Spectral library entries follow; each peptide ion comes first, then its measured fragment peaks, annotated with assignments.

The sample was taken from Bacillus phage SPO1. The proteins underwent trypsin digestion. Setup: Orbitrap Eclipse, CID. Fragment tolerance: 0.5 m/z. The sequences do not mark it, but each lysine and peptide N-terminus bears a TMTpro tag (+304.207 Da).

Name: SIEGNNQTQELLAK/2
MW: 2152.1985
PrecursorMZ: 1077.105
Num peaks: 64
392.1 14 b1
451.2 59 y1
452.2 18 y1 isotope
505.2 14 b2
522.2 62 y2
523.2 22 y2 isotope
634.2 33 b3
635.2 57 y3
636.2 19 y3 isotope
703.5 12
748.3 27 y4
749.3 16 y4 isotope
805.2 16 b5
806.1 11
877.3 17 y5
878.3 15
919.1 12 b6
920.2 12
925.3 13
962.8 11
1005.4 11 y6
1006.5 11
1047.1 17 b7
1048.2 18
1059.5 11
1060.4 11
1068.7 14
1106.4 14 y7
1107.6 21
1148.3 10 b8
1149.5 16
1276.3 10 b9
1277.3 16
1349.4 14
1405.3 21 b10
1406.3 39
1407.3 15
1502.4 15
1518.4 24 b11
1519.4 82 y11
1520.4 65 y11 isotope
1521.6 23
1614.4 10
1615.4 16
1631.5 29 b12
1632.5 100
1633.5 30
1649.5 24
1686.4 13
1702.4 16
1703.4 81
1704.5 32
1762.5 12
1924.6 12
1980.5 9
1981.6 11
1992.6 12
1993.6 39
1994.6 27
1995.6 19
1996.6 32
1997.6 36
1998.6 49
1999.6 41
Conf.: 0.99

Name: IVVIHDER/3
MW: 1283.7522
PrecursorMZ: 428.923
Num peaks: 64
175.0 8 y1
208.9 2
233.1 1
251.1 2
253.0 9
267.1 1
278.7 43 y4^2+
286.1 2
287.0 2
303.6 5
304.1 59 y2
305.0 7
308.7 2
314.1 8
318.7 6
319.5 2
322.1 2
335.2 30 y5^2+
341.0 20
358.9 3
366.0 3
370.6 5
379.1 2
384.6 10 y6^2+
385.5 2
388.1 1
404.8 3
406.8 2
408.2 7
411.0 8
414.1 9
416.3 6
417.3 3
418.1 12 b1
419.3 26 y3
422.9 2
433.6 4 b5^2+
434.2 2
451.1 3
482.1 2
490.1 2
491.3 100 b6^2+
495.0 2
516.4 2
517.1 44 b2
518.2 5 b2 isotope
556.1 84 y4
557.5 2
563.1 2
564.6 10
565.8 3
588.1 2
615.2 1
616.2 65 b3
617.2 12 b3 isotope
627.1 2
642.7 2
669.1 21 y5
670.1 4 y5 isotope
729.2 28 b4
730.3 5 b4 isotope
767.9 2
768.4 2
867.1 2
Conf.: 0.99

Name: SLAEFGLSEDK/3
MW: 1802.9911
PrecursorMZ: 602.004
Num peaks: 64
332.0 5
339.3 2
382.6 3
388.1 5
391.7 11 y4^2+
404.8 2
418.0 2
426.5 3 b5^2+
427.0 2
439.1 3
448.0 6 y5^2+
451.1 35 y1
452.1 4 y1 isotope
455.3 33 b6^2+
467.7 3
476.7 5 y6^2+
489.1 6
497.6 2
502.2 5
503.1 2
506.8 2
508.2 6
511.7 100 b7^2+
528.5 5
531.2 2
541.1 3
546.3 25 b8-H2O^2+
548.3 8
550.1 5 y7^2+
554.6 4
555.2 67 b8^2+
556.3 2
565.0 2
566.1 84 y2
567.1 12 y2 isotope
574.1 2
576.0 3 b3
578.4 2
580.0 2
580.7 2
584.0 4
589.9 18
595.4 2
595.9 3
610.7 50 b9-H2O^2+
619.8 30 b9^2+
648.9 12
668.0 4
668.7 2
677.3 33 b10^2+
685.5 2
695.1 24 y3
696.1 5 y3 isotope
705.1 11 b4
706.1 2 b4 isotope
764.1 6 y4-H2O
782.1 22 y4
783.1 5 y4 isotope
852.2 9 b5
853.1 4 b5 isotope
909.1 19 b6
910.2 6 b6 isotope
1022.3 16 b7
1023.5 2
Conf.: 0.99